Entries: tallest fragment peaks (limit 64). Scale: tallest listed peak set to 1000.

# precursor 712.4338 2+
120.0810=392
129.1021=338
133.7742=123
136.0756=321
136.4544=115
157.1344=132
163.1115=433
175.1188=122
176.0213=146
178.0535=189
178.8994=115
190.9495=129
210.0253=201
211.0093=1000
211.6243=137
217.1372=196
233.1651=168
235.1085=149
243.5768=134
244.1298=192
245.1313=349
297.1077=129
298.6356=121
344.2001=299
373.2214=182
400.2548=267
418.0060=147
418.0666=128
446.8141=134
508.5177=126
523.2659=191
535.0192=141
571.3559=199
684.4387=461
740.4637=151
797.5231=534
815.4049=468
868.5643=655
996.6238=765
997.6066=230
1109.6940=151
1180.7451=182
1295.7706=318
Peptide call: KDAIQALIVVPTR, probability 0.99
Formula: C64H114N18O18
Theoretical neutral mass: 1422.8558 Da
Precursor mass error: -2.0 ppm
Share of listed intensity explained: 34%
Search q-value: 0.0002
Observed mass: 1422.853 Da
Residues whose order the peaks leave open: P11-T12
Annotation: 175.1188 y(1), 244.1298 b(2), 373.2214 y(3), 571.3559 y(5), 684.4387 y(6), 797.5231 y(7), 868.5643 y(8), 996.6238 y(9), 1109.6940 y(10), 1180.7451 y(11), 1295.7706 y(12)

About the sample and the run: The protease used was trypsin. The mass spectrometer used was Q Exactive, with HCD as the fragmentation method.